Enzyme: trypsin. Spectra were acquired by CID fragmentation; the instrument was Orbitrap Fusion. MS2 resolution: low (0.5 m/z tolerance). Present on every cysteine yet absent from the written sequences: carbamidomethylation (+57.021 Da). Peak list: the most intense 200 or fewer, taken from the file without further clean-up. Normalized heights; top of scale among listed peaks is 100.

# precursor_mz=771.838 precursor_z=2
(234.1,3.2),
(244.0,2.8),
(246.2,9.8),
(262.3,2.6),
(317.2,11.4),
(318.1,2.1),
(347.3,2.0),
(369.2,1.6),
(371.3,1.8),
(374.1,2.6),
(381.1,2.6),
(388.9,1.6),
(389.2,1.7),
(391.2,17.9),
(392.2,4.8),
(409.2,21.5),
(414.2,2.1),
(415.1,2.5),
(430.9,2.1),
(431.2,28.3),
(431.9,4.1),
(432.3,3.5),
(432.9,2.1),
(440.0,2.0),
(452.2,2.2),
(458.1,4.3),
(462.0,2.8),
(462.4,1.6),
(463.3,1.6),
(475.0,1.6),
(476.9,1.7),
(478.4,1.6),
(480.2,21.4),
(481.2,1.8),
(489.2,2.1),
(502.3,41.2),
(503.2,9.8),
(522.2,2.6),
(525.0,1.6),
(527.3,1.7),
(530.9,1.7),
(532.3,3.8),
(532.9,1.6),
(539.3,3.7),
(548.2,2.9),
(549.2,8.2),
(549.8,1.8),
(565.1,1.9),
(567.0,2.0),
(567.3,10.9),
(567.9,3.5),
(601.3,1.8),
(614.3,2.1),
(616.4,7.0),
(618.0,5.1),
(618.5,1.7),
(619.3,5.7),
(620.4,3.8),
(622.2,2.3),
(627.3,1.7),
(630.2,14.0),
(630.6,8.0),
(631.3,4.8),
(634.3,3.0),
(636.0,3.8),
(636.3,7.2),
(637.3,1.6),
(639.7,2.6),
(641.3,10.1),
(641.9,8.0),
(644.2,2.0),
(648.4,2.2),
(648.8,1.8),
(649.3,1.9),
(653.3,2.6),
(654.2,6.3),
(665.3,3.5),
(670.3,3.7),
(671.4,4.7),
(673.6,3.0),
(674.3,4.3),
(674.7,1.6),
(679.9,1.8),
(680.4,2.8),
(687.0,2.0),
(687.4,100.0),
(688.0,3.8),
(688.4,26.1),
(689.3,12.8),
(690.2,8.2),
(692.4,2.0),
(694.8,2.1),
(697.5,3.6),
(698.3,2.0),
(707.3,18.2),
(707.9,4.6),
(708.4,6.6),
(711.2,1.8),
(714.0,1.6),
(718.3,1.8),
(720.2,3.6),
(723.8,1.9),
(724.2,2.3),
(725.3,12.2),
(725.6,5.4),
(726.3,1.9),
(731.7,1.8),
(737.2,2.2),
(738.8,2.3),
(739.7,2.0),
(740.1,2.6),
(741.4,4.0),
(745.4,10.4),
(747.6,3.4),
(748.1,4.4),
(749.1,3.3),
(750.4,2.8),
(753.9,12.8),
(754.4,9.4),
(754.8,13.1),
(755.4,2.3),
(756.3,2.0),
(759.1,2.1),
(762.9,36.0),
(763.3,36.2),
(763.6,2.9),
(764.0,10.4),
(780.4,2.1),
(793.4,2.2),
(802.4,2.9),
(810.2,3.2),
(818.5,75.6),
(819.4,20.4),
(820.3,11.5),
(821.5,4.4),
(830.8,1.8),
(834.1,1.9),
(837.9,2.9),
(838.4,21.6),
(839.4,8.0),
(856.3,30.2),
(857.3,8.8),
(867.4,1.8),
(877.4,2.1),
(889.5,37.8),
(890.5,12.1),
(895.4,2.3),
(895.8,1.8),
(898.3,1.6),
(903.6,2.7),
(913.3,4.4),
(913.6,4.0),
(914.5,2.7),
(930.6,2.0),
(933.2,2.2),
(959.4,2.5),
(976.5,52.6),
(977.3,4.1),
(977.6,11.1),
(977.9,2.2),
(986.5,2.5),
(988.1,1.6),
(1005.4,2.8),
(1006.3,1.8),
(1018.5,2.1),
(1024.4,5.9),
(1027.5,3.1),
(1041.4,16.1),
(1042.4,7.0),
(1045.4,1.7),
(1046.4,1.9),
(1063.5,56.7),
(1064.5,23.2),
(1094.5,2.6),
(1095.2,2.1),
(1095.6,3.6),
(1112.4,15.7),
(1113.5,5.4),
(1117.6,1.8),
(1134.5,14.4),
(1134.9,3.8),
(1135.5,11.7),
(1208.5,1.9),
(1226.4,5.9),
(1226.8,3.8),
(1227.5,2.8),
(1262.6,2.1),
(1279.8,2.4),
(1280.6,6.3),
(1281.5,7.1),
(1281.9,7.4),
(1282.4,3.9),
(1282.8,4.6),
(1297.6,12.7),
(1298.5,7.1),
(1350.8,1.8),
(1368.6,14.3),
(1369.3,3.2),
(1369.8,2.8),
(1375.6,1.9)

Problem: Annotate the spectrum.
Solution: 246.2 y2+ | 317.2 y3+ | 431.2 y4+ | 502.3 y5+ | 630.2 y6+ | 687.4 y7+ | 818.5 y8+ | 889.5 y9+ | 976.5 y10+ | 1063.5 y11+ | 1134.5 y12+ | 641.3 y13++ | 409.2 b3+ | 480.2 b4+ | 567.3 b5+ | 654.2 b6+ | 725.3 b7+ | 856.3 b8+ | 913.3 b9+ | 1041.4 b10+ | 1112.4 b11+ | 1226.4 b12+ | 1297.6 b13+ | 1368.6 b14+ | 414.2 y4-NH3+ | 670.3 y7-NH3+ | 959.4 y10-NH3+ | 244.0 b2-H2O+ | 391.2 b3-H2O+ | 549.2 b5-H2O+ | 636.3 b6-H2O+ | 707.3 b7-H2O+ | 838.4 b8-H2O+ | 895.4 b9-H2O+ | 1024.4 b10-NH3+ | 1094.5 b11-H2O+ | 1280.6 b13-NH3+ | 234.1 a2+ | 381.1 a3+ | 452.2 a4+ | 539.3 a5+ | 763.3 prec-H2O++ | 392.2 b3-H2O+ 13C | 481.2 b4+ 13C | 503.2 y5+ 13C | 637.3 b6-H2O+ 13C | 819.4 y8+ 13C | 839.4 b8-H2O+ 13C | 857.3 b8+ 13C | 890.5 y9+ 13C | 1042.4 b10+ 13C | 1064.5 y11+ 13C | 1113.5 b11+ 13C | 1298.5 b13+ 13C

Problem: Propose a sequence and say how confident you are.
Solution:
#1 CTFASSAMGQANAAR, 0.99

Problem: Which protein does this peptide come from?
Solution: Pentapeptide repeat-containing protein (AB1Y20_009501, A0AB34K2C4), residues 55 to 69.

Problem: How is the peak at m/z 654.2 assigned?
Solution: It is b6+ at m/z 654.2: the first 6 residues (CTFASS), charge 1+.